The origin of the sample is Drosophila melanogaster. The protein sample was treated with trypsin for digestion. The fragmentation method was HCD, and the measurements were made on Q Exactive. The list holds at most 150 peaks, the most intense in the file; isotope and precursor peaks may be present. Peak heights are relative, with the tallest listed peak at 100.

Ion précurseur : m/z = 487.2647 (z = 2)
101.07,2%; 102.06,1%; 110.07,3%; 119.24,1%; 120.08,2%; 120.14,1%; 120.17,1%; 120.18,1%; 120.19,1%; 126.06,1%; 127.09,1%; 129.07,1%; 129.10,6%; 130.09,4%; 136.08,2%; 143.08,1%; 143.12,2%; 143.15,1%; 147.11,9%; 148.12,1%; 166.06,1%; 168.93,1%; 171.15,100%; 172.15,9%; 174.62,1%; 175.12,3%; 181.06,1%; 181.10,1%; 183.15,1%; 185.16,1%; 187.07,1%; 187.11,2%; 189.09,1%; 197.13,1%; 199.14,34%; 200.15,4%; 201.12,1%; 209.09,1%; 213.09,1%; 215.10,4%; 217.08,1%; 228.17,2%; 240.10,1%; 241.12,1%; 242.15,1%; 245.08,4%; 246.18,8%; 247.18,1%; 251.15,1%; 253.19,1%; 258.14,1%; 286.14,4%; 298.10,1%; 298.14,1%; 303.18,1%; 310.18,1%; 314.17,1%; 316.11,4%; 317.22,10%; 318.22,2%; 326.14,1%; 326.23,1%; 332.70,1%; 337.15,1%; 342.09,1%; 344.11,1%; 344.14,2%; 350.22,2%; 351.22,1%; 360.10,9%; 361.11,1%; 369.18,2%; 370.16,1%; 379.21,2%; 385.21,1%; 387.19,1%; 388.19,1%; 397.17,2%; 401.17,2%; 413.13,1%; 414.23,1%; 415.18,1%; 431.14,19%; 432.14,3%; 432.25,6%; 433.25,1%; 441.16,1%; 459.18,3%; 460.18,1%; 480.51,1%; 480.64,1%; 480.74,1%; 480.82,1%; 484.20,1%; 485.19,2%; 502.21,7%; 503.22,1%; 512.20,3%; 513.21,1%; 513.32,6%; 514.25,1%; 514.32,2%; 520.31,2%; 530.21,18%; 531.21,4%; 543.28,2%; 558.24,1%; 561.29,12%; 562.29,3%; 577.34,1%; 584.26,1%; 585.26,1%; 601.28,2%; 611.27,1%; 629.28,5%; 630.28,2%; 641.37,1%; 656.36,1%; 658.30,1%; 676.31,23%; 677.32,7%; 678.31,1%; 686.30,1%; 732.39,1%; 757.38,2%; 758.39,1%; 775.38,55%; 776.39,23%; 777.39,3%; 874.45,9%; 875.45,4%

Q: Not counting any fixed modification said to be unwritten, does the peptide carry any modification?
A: No, nothing to report.

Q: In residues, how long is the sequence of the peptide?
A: Peptide length = 9 residues.

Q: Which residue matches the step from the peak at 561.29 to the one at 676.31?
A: It works out to 115.02, which fits aspartate (D) (residue mass 115.03).

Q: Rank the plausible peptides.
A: {"VVVDEDAVK": "confident, 99%"}

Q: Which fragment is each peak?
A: 102.06 imm(E), 129.10 y1-H2O, 130.09 y1-NH3, 147.11 y1, 148.12 y1 iso1, 171.15 a2, 172.15 a2 iso1, 187.07 DA internal, 187.11 VD-CO internal, 199.14 b2, 200.15 b2 iso1, 215.10 VD internal, 217.08 DE-CO internal, 228.17 y2-H2O, 245.08 DE internal, 246.18 y2, 247.18 y2 iso1, 286.14 DAV internal, 298.10 EDA-H2O internal, 314.17 VVD internal, 316.11 EDA internal, 317.22 y3, 318.22 y3 iso1, 342.09 DED-H2O internal, 344.14 VDE internal, 360.10 DED internal, 361.11 DED internal iso1, 414.23 y4-H2O, 415.18 EDAV internal, 431.14 DEDA internal, 432.14 DEDA internal iso1, 432.25 y4, 433.25 y4 iso1, 543.28 y5-H2O, 561.29 y5, 562.29 y5 iso1, 658.30 y6-H2O, 676.31 y6, 677.32 y6 iso1, 775.38 y7, 776.39 y7 iso1, 777.39 y7 iso2, 874.45 y8, 875.45 y8 iso1

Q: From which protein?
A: Protein FRG1 homolog (FRG1, Q9VWA8), residues 40 to 48.

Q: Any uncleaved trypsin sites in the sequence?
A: No site was missed.